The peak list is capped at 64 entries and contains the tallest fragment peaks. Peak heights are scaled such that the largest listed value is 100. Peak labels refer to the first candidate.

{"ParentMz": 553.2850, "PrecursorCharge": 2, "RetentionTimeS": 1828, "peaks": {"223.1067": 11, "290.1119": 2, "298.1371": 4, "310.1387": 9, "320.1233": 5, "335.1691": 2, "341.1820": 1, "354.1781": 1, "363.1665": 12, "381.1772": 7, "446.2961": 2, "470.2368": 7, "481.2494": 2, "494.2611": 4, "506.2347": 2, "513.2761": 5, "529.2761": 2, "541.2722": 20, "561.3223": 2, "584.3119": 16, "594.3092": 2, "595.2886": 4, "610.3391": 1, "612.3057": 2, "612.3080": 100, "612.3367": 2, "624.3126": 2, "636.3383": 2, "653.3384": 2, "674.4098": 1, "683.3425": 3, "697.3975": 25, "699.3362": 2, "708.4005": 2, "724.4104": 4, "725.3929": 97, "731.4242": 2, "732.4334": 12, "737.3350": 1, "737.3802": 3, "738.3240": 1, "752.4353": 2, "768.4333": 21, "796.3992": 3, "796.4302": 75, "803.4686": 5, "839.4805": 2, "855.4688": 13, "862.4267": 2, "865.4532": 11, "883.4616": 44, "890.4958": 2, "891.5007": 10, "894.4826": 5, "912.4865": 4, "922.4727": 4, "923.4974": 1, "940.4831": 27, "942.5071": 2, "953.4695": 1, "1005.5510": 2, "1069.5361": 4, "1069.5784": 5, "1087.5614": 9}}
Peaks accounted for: 612.3080: b6; 725.3929: b7; 796.4302: b8; 883.4616: b9; 940.4831: b10; 697.3975: a7; 768.4333: a8; 541.2722: b5; 584.3119: a6; 855.4688: a9; 363.1665: y4-H2O; 223.1067: y2; 865.4532: b9-H2O; 310.1387: y3; 470.2368: b4; 381.1772: y4; 513.2761: a5; 494.2611: y5; 912.4865: a10; 922.4727: b10-H2O; 595.2886: b6-NH3; 298.1371: int. PEA; 862.4267: y9; 636.3383: y7
Proposed peptide: SRPEAAIASGF (very strong, 99%)
Error: -0.8 ppm | Share of listed intensity explained: 82% | Bond coverage: 8 of 10 | Protein match: 2-isopropylmalate synthase (leuA, B8H607) | Taxon: Caulobacter vibrioides | Residues whose order the peaks leave open: S1-R2, P3-E4
Further peaks fit a co-eluting peptide: VNSAGLDLSVK, 2+, precursor 551.81. Ions: 446.2961: y4; 561.3223: y5; 674.4098: y6; 731.4242: y7

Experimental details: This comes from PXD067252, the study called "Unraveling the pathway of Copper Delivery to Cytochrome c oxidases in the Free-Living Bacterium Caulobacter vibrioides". Sampled organism(s): Caulobacter vibrioides NA1000. Experimental condition: strain: NA1000; material: whole cells. Proteolysis was carried out with trypsin. Data were collected on timsTOF Pro.